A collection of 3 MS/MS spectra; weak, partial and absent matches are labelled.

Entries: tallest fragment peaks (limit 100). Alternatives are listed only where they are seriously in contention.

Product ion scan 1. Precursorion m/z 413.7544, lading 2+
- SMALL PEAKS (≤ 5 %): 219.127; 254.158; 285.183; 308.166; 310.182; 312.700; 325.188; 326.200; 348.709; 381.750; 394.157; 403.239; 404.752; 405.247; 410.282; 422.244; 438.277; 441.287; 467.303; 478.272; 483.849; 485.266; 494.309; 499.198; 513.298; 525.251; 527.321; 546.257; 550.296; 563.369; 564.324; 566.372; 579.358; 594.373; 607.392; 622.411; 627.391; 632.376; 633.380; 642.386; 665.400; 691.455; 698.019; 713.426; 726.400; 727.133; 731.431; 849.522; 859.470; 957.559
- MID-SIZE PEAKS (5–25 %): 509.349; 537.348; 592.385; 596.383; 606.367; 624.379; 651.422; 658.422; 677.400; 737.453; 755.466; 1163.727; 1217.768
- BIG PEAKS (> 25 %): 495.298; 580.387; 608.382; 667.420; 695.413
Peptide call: APVGVLASL
Estimated confidence: 0.60
Could also be: APRLGISL (confidence 0.30); APRVLSAL (confidence 0.10)
The evidence is split between these peptides.
Neutral mass: 825.494 Da
Assigned peaks, taking the likeliest candidate: 219.127 is y2 | 325.188 is b4 | 404.752 is precursor-H2O²⁺ | 405.247 is precursor-NH3²⁺ | 509.349 is a6 | 537.348 is b6 | 580.387 is a7 | 608.382 is b7 | 658.422 is y7 | 667.420 is a8 | 677.400 is b8-H2O | 695.413 is b8 | 737.453 is y8-H2O | 755.466 is y8

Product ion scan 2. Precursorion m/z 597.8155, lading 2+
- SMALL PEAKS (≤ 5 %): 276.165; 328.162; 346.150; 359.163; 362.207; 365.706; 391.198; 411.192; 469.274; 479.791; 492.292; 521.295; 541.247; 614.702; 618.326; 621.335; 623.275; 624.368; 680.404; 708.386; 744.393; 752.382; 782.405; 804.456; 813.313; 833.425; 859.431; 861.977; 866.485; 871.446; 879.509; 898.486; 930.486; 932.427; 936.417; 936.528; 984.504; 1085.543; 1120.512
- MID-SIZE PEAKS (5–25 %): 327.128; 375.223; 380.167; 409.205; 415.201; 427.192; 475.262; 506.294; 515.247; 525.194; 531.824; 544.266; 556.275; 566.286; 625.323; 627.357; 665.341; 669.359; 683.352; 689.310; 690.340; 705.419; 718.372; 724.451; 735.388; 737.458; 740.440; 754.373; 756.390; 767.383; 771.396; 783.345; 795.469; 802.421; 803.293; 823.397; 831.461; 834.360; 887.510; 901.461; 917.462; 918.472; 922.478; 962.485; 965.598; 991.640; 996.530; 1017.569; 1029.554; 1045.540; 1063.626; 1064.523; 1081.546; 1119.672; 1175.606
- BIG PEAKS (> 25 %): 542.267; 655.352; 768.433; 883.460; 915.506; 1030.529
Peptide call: LYQHLLFNF
Estimated confidence: 0.99
Calculated mass: 1193.6233 Da
Neutral mass: 1193.616 Da
Assigned peaks: 427.192 is y3 | 492.292 is QHLL internal | 542.267 is b4 | 627.357 is a5 | 655.352 is b5 | 740.440 is a6 | 768.433 is b6 | 887.510 is a7 | 898.486 is b7-NH3 | 901.461 is y7-NH3 | 915.506 is b7 | 918.472 is y7 | 1029.554 is b8 | 1064.523 is y8-NH3 | 1081.546 is y8
Probable co-eluting peptide: AEIDVIFKDF (2+), giving 409.205 is y3 | 556.275 is y4 | 669.359 is y5 | 883.460 is y7 | 996.530 is y8

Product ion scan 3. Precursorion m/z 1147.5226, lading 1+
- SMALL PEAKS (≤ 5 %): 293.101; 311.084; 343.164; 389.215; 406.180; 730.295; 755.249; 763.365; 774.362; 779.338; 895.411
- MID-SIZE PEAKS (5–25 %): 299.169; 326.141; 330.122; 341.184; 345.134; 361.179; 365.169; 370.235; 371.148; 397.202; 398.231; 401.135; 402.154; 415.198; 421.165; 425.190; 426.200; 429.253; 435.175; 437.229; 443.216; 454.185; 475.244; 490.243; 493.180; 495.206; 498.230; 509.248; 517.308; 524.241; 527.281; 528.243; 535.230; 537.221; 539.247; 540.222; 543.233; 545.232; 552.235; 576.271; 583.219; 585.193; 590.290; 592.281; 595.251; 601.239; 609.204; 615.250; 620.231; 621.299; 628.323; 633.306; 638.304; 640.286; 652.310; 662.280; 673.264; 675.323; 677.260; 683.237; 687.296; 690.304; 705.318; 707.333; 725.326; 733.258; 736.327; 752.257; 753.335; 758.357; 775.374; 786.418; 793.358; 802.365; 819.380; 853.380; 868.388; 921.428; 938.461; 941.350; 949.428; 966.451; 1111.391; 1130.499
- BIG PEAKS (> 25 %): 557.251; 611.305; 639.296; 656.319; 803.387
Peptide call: EEALNVFYY
Estimated confidence: 0.99
Calculated mass: 1146.5233 Da
Neutral mass: 1146.515 Da
Assigned peaks: 299.169 is ALN internal | 330.122 is b3 | 361.179 is NVF internal | 398.231 is ALNV internal | 443.216 is b4 | 524.241 is NVFY internal | 539.247 is b5-H2O | 540.222 is b5-NH3 | 557.251 is b5 | 628.323 is a6 | 638.304 is b6-H2O | 639.296 is b6-NH3 | 656.319 is b6 | 705.318 is y5 | 803.387 is b7 | 938.461 is a8 | 949.428 is b8-NH3 | 966.451 is b8 | 1130.499 is precursor-NH3

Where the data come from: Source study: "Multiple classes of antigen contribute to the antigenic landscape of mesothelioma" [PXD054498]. This sample is of Homo sapiens origin. Experimental condition: material: pleural effusion cells; clinical group: epithelioid malignant pleural mesothelioma; extract: HLA class I peptides (W6/32 immunoprecipitation). No protease was added before measurement. Recorded on Bruker Daltonics timsTOF series.